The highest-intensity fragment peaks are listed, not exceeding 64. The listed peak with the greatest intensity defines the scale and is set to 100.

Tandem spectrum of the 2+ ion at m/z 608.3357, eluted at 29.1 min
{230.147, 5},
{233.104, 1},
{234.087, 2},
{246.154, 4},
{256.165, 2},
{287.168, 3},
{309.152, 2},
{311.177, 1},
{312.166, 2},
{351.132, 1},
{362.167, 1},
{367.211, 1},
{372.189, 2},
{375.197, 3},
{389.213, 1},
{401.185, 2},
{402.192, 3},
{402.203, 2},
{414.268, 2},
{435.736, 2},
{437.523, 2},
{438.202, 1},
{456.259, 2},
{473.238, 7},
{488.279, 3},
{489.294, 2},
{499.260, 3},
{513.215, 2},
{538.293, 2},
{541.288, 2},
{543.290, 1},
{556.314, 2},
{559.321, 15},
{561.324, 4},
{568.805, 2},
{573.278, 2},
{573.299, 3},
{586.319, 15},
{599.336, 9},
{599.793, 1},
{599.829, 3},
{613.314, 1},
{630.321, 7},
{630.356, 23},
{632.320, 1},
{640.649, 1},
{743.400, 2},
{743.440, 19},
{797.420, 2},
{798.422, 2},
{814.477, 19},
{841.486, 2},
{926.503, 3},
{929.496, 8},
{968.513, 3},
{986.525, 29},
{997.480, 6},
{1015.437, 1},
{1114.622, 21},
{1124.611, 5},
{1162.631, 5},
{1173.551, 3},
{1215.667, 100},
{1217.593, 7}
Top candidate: TKGDALAALEAR (confidence 0.99)
Chemical formula: C51H90N16O18
Calculated monoisotopic mass: 1214.6619 Da
Precursor mass error: -4.2 ppm
Matched intensity: 75%
Cleavages seen: 10 of 11
Protein match: Dihydrolipoyllysine-residue succinyltransferase component of 2-oxoglutarate dehydrogenase complex (sucB, A0A0H3C529)
Location: 142-153
Taxon: Caulobacter vibrioides
Measured neutral mass: 1214.657 Da
Termini: one end was not made by the enzyme
Annotation:
{230.147, 5} "b2",
{233.104, 1} "unknown",
{234.087, 2} "unknown",
{246.154, 4} "y2",
{256.165, 2} "int. ALA",
{287.168, 3} "b3",
{309.152, 2} "unknown",
{311.177, 1} "unknown",
{312.166, 2} "unknown",
{351.132, 1} "unknown",
{362.167, 1} "unknown",
{367.211, 1} "unknown",
{372.189, 2} "int. KGDA",
{375.197, 3} "y3",
{389.213, 1} "unknown",
{401.185, 2} "unknown",
{402.192, 3} "unknown",
{402.203, 2} "b4",
{414.268, 2} "unknown",
{435.736, 2} "unknown",
{437.523, 2} "unknown",
{438.202, 1} "unknown",
{456.259, 2} "y9-H2O(2+)",
{473.238, 7} "b5",
{488.279, 3} "y4",
{489.294, 2} "unknown",
{499.260, 3} "unknown",
{513.215, 2} "unknown",
{538.293, 2} "unknown",
{541.288, 2} "unknown",
{543.290, 1} "unknown",
{556.314, 2} "unknown",
{559.321, 15} "y5",
{561.324, 4} "unknown",
{568.805, 2} "unknown",
{573.278, 2} "unknown",
{573.299, 3} "unknown",
{586.319, 15} "b6",
{599.336, 9} "precursor-H2O(2+)",
{599.793, 1} "unknown",
{599.829, 3} "precursor-NH3(2+)",
{613.314, 1} "unknown",
{630.321, 7} "unknown",
{630.356, 23} "y6",
{632.320, 1} "unknown",
{640.649, 1} "unknown",
{743.400, 2} "unknown",
{743.440, 19} "y7",
{797.420, 2} "unknown",
{798.422, 2} "unknown",
{814.477, 19} "y8",
{841.486, 2} "b9",
{926.503, 3} "unknown",
{929.496, 8} "y9",
{968.513, 3} "y10-H2O",
{986.525, 29} "y10",
{997.480, 6} "unknown",
{1015.437, 1} "unknown",
{1114.622, 21} "y11",
{1124.611, 5} "unknown",
{1162.631, 5} "unknown",
{1173.551, 3} "unknown",
{1215.667, 100} "precursor",
{1217.593, 7} "unknown"

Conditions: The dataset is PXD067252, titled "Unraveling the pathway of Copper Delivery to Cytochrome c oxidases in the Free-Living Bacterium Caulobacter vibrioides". Organism of origin: Caulobacter vibrioides NA1000. Experimental condition: strain: NA1000; material: whole cells. The protease used was trypsin. Instrument = timsTOF Pro.